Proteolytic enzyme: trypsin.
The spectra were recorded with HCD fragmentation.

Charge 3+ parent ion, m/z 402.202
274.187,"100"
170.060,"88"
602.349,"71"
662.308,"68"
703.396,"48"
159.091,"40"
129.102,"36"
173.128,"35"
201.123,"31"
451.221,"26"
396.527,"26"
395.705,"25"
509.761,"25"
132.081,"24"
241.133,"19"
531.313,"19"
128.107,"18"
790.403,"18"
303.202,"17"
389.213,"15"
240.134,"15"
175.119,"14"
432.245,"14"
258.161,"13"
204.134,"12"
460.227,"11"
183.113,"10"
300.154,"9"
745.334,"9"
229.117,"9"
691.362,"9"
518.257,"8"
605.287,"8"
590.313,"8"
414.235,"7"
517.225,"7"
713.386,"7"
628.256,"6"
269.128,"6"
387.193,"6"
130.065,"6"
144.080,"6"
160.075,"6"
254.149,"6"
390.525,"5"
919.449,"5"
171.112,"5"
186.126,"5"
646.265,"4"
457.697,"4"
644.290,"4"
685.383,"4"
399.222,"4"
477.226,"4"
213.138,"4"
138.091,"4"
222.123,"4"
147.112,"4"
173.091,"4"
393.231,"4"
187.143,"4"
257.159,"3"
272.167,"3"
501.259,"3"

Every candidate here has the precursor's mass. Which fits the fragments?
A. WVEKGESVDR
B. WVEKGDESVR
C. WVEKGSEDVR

Option C. For the b and y ions, the match counts are 9 for A, 9 for B and 11 for C.

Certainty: almost certain
Matched peaks:
  175.119 y1+
  274.187 y2+
  389.213 y3+
  518.257 y4+
  605.287 y5+
  662.308 y6+
  790.403 y7+
  395.705 y7++
  919.449 y8+
  460.227 y8++
  509.761 y9++
  257.159 y2-NH3+
  387.193 y7-NH3++
  451.221 y8-H2O++
  457.697 b8-NH3++
  258.161 a2+
  396.527 precursor-NH3+++
  229.117 internal VE
  414.235 internal VEKG
  159.091 W immonium
Probable second peptide in the scan: VTAVEVGK (2+), giving y1+ 147.112, b2+ 201.123, y2+ 204.134, y3+ 303.202, y4+ 432.245, y5+ 531.313, y6+ 602.349, y7+ 703.396